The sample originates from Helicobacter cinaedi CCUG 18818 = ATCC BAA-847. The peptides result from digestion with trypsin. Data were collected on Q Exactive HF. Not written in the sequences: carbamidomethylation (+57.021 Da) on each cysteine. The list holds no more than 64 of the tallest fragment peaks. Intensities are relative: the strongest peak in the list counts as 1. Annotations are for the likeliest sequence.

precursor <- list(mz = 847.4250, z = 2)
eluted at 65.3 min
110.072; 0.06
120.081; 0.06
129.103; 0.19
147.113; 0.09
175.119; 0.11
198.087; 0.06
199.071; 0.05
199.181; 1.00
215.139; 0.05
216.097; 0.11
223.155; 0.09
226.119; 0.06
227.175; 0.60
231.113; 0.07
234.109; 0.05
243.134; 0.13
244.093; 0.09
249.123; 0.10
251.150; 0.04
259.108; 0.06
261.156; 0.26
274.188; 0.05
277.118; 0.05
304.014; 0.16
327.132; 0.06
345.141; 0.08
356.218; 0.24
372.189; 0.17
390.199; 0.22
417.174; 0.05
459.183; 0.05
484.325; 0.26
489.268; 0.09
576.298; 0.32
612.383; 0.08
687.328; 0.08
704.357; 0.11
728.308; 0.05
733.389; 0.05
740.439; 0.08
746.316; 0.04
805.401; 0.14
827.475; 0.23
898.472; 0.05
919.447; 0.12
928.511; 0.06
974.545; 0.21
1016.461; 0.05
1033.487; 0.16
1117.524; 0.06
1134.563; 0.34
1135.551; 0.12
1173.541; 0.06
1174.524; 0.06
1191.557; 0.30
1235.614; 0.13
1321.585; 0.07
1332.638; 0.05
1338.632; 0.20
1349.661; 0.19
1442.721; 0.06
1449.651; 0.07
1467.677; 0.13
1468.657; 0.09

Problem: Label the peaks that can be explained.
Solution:
199.181: a2
227.175: b2
576.298: y5
1191.557: y11
261.156: y2
356.218: b3
390.199: y3
1338.632: y12
129.103: y1-H2O
372.189: y3-H2O
1033.487: y9
805.401: y7
243.134: int. IE
1467.677: y13
919.447: y8
216.097: int. TN
704.357: y6
249.123: int. EF-CO
489.268: y4
147.113: y1
244.093: int. EN
687.328: y6-NH3
1449.651: y13-H2O
1173.541: y11-H2O
120.081: imm(F)
198.087: int. TN-H2O
1174.524: y11-NH3
259.108: int. EF-H2O
1016.461: y9-NH3
215.139: int. IE-CO
277.118: int. EF

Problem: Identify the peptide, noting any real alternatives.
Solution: IIEFGTNNTQSVENK
Match confidence: high
Competing matches: none

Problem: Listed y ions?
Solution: y1, y2, y3, y4, y5, y6, y7, y8, y9, y11, y12 and y13.

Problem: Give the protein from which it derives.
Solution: Type VI secretion protein IcmF (HCCG_02209, A0ABN0BEF9), residues 881 to 895 (not unique: other genes encoding it, 1).